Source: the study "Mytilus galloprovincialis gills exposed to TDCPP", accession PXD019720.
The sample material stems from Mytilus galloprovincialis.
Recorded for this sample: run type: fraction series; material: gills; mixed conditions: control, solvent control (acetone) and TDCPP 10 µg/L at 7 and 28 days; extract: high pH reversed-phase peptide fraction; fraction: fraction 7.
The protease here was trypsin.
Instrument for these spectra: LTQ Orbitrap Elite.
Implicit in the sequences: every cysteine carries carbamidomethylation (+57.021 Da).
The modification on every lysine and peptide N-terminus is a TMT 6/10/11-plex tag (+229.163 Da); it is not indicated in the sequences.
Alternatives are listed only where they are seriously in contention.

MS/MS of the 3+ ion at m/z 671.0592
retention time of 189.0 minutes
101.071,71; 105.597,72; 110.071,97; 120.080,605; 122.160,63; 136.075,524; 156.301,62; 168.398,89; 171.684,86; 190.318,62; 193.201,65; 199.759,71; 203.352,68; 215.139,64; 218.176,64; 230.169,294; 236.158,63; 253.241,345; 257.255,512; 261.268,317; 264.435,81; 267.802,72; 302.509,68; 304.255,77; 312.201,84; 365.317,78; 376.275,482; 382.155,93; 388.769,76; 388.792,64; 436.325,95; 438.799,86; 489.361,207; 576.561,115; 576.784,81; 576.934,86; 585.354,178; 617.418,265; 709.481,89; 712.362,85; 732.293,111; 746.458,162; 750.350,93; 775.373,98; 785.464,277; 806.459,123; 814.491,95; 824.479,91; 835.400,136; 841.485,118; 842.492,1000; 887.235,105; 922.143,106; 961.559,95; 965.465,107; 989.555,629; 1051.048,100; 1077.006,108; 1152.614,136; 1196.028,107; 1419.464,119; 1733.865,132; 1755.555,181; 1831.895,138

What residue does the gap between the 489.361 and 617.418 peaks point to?
The residue matching the gap of 128.057 is glutamine (Q), residue mass 128.059.

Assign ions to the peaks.
842.492  b6
989.555  b7
120.080  imm F
136.075  imm Y
376.275  y1
230.169  intact tag
785.464  b5
617.418  y3
489.361  y2
585.354  b3
746.458  y4
1152.614  b8
961.559  a7
814.491  a6
824.479  b6-H2O
101.071  imm Q

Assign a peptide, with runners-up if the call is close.
VQQSLGFYLEQLK
How sure: 0.99